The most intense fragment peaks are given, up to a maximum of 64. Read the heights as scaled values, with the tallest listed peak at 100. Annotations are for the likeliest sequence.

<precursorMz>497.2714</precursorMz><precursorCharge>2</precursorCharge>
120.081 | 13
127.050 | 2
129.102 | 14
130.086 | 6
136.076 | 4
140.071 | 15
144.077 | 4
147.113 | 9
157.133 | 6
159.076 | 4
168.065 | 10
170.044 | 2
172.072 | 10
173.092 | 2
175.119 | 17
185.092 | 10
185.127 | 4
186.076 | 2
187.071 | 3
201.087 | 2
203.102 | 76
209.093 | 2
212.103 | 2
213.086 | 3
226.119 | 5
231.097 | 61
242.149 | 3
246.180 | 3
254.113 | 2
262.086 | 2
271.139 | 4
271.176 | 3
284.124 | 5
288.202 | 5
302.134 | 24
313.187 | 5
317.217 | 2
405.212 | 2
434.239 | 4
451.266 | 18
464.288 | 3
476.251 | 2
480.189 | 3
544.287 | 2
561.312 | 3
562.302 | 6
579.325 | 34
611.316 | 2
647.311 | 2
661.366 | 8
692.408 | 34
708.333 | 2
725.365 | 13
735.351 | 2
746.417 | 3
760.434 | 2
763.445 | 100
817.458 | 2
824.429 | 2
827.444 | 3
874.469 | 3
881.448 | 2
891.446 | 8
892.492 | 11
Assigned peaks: 175.119 is y(1); 288.202 is y(2); 451.266 is y(3); 579.325 is y(4); 692.408 is y(5); 763.445 is y(6); 892.492 is y(7); 231.097 is b(2); 302.134 is b(3); 271.176 is y(2)-NH3; 434.239 is y(3)-NH3; 561.312 is y(4)-H2O; 562.302 is y(4)-NH3; 746.417 is y(6)-NH3; 874.469 is y(7)-H2O; 213.086 is b(2)-H2O; 284.124 is b(3)-H2O; 203.102 is a(2); 157.133 is AL-CO internal; 173.092 is EA-CO internal; 185.127 is AL internal; 201.087 is EA internal; 242.149 is LQ internal; 313.187 is ALQ internal; 405.212 is LQY internal; 476.251 is ALQY internal; 136.076 is Imm-Y
Candidate: TEALQYIR
Est. probability: 0.99
Formula: C44H72N12O14 | Explained intensity: 71% | Bonds covered: 7 of 7 | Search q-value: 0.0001 | Protein match: Complement component c3-1 (C3, F8R8R0) | Protein positions: 1034-1041 | Organism: Dicentrarchus labrax | Measured neutral mass: 992.528 Da | Stretches of unproven order: none
Probable co-eluting peptide: NGVNM[Oxidation]FAVK [z=2] - 147.113 is y(1); 172.072 is b(2); 246.180 is y(2); 271.139 is b(3); 317.217 is y(3); 464.288 is y(4); 725.365 is y(6); 824.429 is y(7); 881.448 is y(8)

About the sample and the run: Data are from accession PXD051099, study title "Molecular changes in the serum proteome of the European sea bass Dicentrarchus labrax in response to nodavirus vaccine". The sample was prepared from Dicentrarchus labrax. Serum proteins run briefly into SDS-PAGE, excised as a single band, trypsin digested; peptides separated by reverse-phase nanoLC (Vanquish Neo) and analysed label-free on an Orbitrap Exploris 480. Experimental condition: material: blood serum. Enzymatic digestion was performed using trypsin. These spectra were measured on Orbitrap Exploris 480.